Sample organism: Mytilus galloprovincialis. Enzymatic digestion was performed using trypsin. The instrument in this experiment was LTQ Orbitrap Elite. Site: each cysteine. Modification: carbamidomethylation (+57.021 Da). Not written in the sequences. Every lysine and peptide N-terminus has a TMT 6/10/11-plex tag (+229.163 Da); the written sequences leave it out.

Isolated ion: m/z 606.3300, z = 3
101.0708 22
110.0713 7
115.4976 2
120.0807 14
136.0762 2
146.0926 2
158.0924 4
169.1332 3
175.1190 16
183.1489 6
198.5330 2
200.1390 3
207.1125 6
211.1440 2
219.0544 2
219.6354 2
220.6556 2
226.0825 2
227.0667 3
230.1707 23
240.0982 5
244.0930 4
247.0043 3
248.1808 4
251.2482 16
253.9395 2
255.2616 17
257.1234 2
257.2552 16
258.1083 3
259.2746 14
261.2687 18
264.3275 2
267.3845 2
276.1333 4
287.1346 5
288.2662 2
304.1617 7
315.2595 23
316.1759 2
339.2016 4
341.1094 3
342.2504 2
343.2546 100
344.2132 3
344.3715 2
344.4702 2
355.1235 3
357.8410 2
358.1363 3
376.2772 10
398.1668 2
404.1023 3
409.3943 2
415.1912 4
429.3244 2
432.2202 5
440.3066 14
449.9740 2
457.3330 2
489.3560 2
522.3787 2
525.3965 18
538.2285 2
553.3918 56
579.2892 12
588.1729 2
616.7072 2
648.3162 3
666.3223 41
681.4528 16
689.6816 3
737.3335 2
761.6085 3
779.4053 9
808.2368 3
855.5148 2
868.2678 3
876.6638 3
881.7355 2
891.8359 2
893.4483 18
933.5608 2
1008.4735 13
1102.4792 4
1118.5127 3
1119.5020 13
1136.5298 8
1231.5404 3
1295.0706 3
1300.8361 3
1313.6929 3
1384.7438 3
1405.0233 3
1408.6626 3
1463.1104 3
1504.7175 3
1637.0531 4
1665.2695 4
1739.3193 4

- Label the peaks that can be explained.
  y_1 +R: 175.1190
y_2 +E: 304.1617
y_3 +Q: 432.2202
y_4 +F: 579.2892
y_5 +S: 666.3223
y_6 +L: 779.4053
y_7 +N: 893.4483
y_8 +D: 1008.4735
y_9 +Q: 1136.5298
b_1 +I: 343.2546
b_2 +P: 440.3066
b_3 +I: 553.3918
b_4 +Q: 681.4528
y_1-NH3: 158.0924
y_2-NH3: 287.1346
y_3-NH3: 415.1912
y_5-H2O: 648.3162
y_9-NH3: 1119.5020
a_1: 315.2595
a_3: 525.3965
internal PI-CO: 183.1489
internal PI: 211.1440
internal QE-H2O: 240.0982
internal QD: 244.0930
internal QQ: 257.1234
internal QE: 258.1083
internal FQ: 276.1333
internal PIQ: 339.2016
internal QDN: 358.1363
immonium Q: 101.0708
immonium F: 120.0807
cleaved tag: 230.1707

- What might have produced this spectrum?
  IPIQQDNLSFQER (firm, 99%)

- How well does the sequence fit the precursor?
  Calculated m/z: 606.3300; error: 0.0 ppm.

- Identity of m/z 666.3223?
  m/z 666.3223 is y_5: the last 5 residues (SFQER), charge 1+.

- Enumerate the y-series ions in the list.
  y1, y2, y3, y4, y5, y6, y7, y8 and y9.